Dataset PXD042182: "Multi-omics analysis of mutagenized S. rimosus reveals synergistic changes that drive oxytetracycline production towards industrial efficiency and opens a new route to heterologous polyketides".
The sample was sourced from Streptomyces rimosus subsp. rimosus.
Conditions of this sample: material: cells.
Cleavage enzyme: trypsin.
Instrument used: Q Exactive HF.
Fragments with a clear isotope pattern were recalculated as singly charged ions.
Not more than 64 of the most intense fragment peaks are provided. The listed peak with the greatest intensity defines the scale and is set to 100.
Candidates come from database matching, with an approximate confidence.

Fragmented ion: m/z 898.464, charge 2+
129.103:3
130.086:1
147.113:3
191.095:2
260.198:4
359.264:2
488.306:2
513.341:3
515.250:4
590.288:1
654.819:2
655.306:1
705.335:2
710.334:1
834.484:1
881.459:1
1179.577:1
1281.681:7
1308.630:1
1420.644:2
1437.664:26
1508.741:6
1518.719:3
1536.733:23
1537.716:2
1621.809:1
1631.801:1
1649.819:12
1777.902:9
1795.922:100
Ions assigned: y1-18 129.103, y1-17 130.086, y1 147.113, y2 260.198, y3 359.264, y4 488.306, b5 515.250, b10^2+ 590.288, b11^2+ 654.819, b12-18^2+ 710.334, b10 1179.577, y10 1281.681, b11 1308.630, b12-17 1420.644, b12 1437.664, y12-17 1508.741, b13-18 1518.719, b13 1536.733, b14-18 1631.801, b14 1649.819, parent 1795.922
Proposed sequence: KAAEDHREEIEEVLK
Confidence in the match: very likely, 90%
Other possibilities: none found
PTMs: none
Matched intensity: 91%
Protein: Cell division protein FtsZ (ftsZ, A0ABY3Z883)
Residues: 77-91
Organism: Streptomyces rimosus
Observed mass: 1794.913 Da